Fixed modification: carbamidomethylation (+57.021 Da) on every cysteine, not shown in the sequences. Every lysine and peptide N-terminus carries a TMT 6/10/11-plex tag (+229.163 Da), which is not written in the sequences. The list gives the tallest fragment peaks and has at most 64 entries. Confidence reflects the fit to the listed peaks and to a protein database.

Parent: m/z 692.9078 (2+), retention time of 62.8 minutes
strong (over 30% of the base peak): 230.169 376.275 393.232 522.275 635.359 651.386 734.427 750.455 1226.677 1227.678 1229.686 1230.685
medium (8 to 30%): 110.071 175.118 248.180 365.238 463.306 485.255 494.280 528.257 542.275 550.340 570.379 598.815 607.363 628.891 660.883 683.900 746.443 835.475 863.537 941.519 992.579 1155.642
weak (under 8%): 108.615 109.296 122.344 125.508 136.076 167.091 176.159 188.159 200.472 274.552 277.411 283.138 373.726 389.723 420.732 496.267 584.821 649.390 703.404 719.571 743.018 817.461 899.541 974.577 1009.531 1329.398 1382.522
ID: YELVTSSK
Est. probability: 99%
Other candidates: none close
Calculated monoisotopic mass: 1383.8015 Da
Mass error: -0.3 ppm
Bonds covered: 7 of 7
From protein: Cytochrome P450 family 20 subfamily A member 1 (CYP20A1, A0ABI7ZVH4)
Location: 450-457
Measured neutral mass: 1383.801 Da
Stretches of unproven order: none
Fragment annotation: 376.275 is y1, 463.306 is y2, 550.340 is y3, 651.386 is y4, 750.455 is y5, 863.537 is y6, 992.579 is y7, 393.232 is b1, 522.275 is b2, 635.359 is b3, 734.427 is b4, 835.475 is b5, 1009.531 is b7, 974.577 is y7-H2O, 817.461 is b5-H2O, 365.238 is a1, 494.280 is a2, 607.363 is a3, 683.900 is parent-H2O++, 136.076 is immonium Y, 230.169 is whole tag

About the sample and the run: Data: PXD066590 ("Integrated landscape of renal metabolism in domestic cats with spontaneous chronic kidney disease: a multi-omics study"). Organism of origin: Felis catus. Recorded for this sample: material: kidney cortex. Protease for the digest: trypsin. Data were collected on Orbitrap Fusion Lumos.